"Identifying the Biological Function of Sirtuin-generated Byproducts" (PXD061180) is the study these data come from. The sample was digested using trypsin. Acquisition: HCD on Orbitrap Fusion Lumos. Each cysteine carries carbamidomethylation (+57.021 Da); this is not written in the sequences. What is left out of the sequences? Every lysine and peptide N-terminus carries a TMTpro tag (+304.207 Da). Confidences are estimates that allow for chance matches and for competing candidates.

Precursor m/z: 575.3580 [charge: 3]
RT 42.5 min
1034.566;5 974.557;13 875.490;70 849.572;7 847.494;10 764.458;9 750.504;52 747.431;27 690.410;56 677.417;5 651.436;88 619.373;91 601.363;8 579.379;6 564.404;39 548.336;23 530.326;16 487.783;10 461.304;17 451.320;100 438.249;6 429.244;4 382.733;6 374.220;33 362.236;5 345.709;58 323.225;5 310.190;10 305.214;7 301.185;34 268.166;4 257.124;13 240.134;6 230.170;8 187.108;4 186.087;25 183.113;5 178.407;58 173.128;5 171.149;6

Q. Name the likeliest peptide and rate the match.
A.
1) GVSAAGQVVSLK	almost certain

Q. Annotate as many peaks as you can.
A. y1 at 451.320, y2 at 564.404, y3 at 651.436, y4 at 750.504, y5 at 849.572, b1 at 362.236, b2 at 461.304, b3 at 548.336, b4 at 619.373, b5 at 690.410, b6 at 747.431, b7 at 875.490, b8 at 974.557, b3-H2O at 530.326, b4-H2O at 601.363, a7 at 847.494, GQ internal at 186.087, VS internal at 187.108, AGQ internal at 257.124, intact tag at 305.214

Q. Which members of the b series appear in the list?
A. b1, b2, b3, b4, b5, b6, b7 and b8.